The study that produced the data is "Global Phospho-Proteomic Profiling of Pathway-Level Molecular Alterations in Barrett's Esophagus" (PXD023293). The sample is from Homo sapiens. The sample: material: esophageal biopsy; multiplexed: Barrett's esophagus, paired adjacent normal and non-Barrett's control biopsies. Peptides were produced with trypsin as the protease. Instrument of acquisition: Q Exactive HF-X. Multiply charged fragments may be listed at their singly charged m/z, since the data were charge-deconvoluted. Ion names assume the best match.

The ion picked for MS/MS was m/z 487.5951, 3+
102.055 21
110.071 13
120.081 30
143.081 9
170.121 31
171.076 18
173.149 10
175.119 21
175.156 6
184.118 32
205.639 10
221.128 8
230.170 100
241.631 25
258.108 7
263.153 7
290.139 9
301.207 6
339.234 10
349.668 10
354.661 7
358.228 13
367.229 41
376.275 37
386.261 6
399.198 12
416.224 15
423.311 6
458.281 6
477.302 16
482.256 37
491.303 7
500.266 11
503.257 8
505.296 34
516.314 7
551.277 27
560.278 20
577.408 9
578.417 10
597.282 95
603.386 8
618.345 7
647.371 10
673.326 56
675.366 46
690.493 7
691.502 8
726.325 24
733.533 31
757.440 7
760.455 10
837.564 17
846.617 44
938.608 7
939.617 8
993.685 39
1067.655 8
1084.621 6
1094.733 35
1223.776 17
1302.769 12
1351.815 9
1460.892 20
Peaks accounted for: 175.12 y1 +R, 416.22 y4 +P(+15.99)GA, 503.26 y5 +S, 560.28 y6 +G, 673.33 y7 +P(+15.99), 301.21 b1 +(+229.16)-A, 358.23 b2 +G, 505.30 b3 +F, 618.35 b4 +P(+15.99), 675.37 b5 +G, 399.20 y4-17, 477.30 a3, 647.37 a5, 258.11 internal P(+15.99)GS, 120.08 F immonium, 230.17 cleaved tag
Assignment: (+229.16)-AGFP(+15.99)GLP(+15.99)GSP(+15.99)GAR
Chance of being right: 75%
Could also be: anything else, probability 25%
Observed mass: 1459.763 Da